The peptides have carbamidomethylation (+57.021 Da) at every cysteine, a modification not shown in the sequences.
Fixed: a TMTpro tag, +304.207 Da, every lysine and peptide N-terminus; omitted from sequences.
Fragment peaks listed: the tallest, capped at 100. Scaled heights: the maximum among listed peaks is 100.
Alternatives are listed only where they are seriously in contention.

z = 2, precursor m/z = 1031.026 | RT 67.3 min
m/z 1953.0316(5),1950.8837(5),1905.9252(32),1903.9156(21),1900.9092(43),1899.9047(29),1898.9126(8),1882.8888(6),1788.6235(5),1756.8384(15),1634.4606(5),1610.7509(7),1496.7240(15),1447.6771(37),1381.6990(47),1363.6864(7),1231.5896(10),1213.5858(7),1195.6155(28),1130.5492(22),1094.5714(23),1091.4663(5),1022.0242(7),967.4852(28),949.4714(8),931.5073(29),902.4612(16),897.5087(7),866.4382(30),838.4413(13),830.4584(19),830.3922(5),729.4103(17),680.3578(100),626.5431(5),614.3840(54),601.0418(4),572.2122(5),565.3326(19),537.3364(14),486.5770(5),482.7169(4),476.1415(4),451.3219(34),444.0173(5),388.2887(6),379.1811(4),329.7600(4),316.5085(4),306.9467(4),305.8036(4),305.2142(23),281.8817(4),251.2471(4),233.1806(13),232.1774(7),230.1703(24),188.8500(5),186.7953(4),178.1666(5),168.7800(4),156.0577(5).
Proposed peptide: PYDWTYTTDYK
Reliability: very high
Modified residues: only the fixed ones; Calculated mass: 2060.0388 Da; Share of listed intensity explained: 63%; Cleavages seen: 10 of 10; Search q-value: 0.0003; Protein's organism: Mus musculus; Precursor neutral mass: 2060.037 Da
Peak labels: b3 (680.3578); y2 (614.3840); y8 (1381.6990); b9 (1447.6771); y1 (451.3219); b4 (866.4382); y5 (931.5073); b5 (967.4852); y7 (1195.6155); tag ion (305.2142); y6 (1094.5714); b6 (1130.5492); y4 (830.4584); b2 (565.3326); y3 (729.4103); y9 (1496.7240); a2 (537.3364); a4 (838.4413); b7 (1231.5896); b5-H2O (949.4714); y8-H2O (1363.6864); b7-H2O (1213.5858); parent-H2O++ (1022.0242); y10++ (830.3922)

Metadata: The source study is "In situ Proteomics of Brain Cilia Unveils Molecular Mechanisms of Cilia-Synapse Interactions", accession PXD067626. The sample was sourced from Mus musculus. Experimental condition: extract: streptavidin-enriched biotinylated proteins; fraction: fraction 6. The enzyme used for digestion was trypsin. Fragmentation technique: HCD.